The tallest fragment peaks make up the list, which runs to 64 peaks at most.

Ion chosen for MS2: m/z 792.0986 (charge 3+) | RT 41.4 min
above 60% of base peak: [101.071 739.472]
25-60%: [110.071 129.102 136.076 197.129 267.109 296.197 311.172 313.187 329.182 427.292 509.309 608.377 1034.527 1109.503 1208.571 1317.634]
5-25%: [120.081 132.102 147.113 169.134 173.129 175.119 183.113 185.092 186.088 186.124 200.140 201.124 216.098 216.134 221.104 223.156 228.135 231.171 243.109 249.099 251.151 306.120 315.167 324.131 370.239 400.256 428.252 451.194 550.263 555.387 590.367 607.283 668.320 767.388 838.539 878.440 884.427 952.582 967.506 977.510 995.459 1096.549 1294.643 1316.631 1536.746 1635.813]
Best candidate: ISQVPTHDVGPYQNVPSKPVVI
Confidence: secure, 99%
Other candidates: none found
Modifications: none; Chemical formula: C108H172N28O32; Calculated monoisotopic mass: 2373.2692 Da; Precursor mass error: +2.0 ppm; Bond coverage: 14 of 21; Measured neutral mass: 2373.274 Da; Cleavage: one end was not made by the enzyme
Explained peaks: y7 (739.472), immonium Q (101.071), immonium H (110.071), internal PSK (313.187), internal PSKPVV (608.377), y4 (427.292), b3-H2O (311.172), b10 (1034.527), b3 (329.182), internal PVV (296.197), internal PSKPV (509.309), immonium Y (136.076), internal PTHDV (550.263), y2 (231.171), b9 (977.510), y1 (132.102), b12 (1294.643), b4 (428.252), internal PTHD (451.194), internal PTHDVG (607.283), b8 (878.440), a4 (400.256), internal SQV (315.167), a2 (173.129), b15 (1635.813), y9 (952.582), y8 (838.539), b2 (201.124), y7++ (370.239), b14 (1536.746), y5 (555.387), b2-H2O (183.113)

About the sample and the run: Digestion enzyme: trypsin. Dissociation method: HCD.